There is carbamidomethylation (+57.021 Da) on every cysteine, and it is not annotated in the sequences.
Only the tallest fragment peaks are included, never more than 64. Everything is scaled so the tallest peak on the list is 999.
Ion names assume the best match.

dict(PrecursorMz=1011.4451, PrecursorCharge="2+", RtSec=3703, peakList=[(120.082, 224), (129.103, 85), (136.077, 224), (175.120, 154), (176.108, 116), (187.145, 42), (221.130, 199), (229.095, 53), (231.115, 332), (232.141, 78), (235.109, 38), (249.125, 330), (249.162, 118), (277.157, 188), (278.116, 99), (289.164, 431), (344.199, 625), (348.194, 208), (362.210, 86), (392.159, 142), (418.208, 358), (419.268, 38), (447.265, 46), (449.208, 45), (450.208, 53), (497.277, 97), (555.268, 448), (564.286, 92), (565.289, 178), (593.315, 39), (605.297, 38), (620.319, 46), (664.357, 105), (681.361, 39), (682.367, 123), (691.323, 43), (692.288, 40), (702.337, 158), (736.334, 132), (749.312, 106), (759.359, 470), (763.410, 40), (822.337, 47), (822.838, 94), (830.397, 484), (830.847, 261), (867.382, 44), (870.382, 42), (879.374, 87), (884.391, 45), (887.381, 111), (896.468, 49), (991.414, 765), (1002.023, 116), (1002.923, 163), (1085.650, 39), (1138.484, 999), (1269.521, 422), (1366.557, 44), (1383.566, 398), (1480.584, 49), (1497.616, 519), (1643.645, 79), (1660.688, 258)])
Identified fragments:
mz,ion
175.120,y1 +R
232.141,y2 +G
289.164,y3 +G
418.208,y4 +E
555.268,y5 +H
702.337,y6 +F
759.359,y7 +G
830.397,y8 +A
1383.566,y12
692.288,y12^2
1497.616,y13 +N
749.312,y13^2
1660.688,y14 +Y
830.847,y14^2
887.381,y15^2 +I
249.125,b2 +FT
362.210,b3 +I
1480.584,y13-NH3
1643.645,y14-NH3
822.337,y14-NH3^2
231.115,b2-H2O
344.199,b3-H2O
736.334,b6-H2O
867.382,b7-H2O
221.130,a2
1002.923,precursor-NH3^2
249.162,int(IY-CO)
277.157,int(IY)
278.116,int(YN)
120.082,immonium F
136.077,immonium Y
Peptide: FTIYNN[+0.9840]MFCAGFHEGGR (very high)
Formula: C90H124N24O26S2; Explained intensity: 62%; Protein match: Coagulation factor IX (F9, P00740); Measured neutral mass: 2020.876 Da; Residues the ladder does not order: F1-T2, N6-C9

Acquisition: The sample comes from Homo sapiens. Proteins were digested with trypsin. The fragmentation method was HCD.